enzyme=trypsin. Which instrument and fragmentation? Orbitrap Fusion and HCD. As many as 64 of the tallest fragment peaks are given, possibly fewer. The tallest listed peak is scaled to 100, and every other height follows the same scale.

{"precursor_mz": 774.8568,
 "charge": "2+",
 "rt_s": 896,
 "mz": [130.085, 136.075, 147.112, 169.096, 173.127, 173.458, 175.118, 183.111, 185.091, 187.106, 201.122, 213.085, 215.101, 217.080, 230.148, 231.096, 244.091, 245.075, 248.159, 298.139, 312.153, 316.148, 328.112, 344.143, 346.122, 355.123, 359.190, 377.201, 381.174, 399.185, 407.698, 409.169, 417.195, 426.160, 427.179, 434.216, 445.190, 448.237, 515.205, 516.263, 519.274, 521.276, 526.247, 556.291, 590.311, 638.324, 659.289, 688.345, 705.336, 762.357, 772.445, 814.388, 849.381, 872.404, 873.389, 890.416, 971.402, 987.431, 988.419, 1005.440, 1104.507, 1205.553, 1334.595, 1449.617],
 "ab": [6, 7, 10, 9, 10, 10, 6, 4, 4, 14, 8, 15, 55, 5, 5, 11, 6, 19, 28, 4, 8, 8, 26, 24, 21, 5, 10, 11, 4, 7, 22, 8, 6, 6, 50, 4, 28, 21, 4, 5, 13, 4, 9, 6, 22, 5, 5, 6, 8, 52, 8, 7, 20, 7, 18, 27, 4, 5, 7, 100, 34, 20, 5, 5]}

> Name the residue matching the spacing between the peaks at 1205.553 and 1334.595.
The peaks are 129.042 apart, matching glutamate (E) with residue mass 129.043.

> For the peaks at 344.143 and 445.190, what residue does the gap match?
The interval measures 101.047 and matches threonine (T), residue mass 101.048.

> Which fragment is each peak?
147.112 is y1+; 248.159 is y2+; 377.201 is y3+; 448.237 is y4+; 519.274 is y5+; 590.311 is y6+; 705.336 is y7+; 762.357 is y8+; 890.416 is y9+; 1005.440 is y10+; 1104.507 is y11+; 1205.553 is y12+; 1334.595 is y13+; 1449.617 is y14+; 215.101 is b2+; 344.143 is b3+; 445.190 is b4+; 659.289 is b6+; 130.085 is y1-NH3+; 230.148 is y2-H2O+; 359.190 is y3-H2O+; 872.404 is y9-H2O+; 873.389 is y9-NH3+; 987.431 is y10-H2O+; 988.419 is y10-NH3+; 427.179 is b4-H2O+; 526.247 is b5-H2O+; 187.106 is a2+; 316.148 is a3+; 417.195 is a4+; 173.127 is internal TV-CO; 183.111 is internal TV-H2O; 201.122 is internal TV; 213.085 is internal ET-H2O; 217.080 is internal DE-CO; 231.096 is internal ET; 244.091 is internal DQ; 245.075 is internal DE; 328.112 is internal DET-H2O; 346.122 is internal DET

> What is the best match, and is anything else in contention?
VDETVDQGDAAAETK 99%

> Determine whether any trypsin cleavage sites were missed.
None present.

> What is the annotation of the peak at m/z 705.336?
m/z 705.336 = y7+; the last 7 residues (DAAAETK), charge 1+.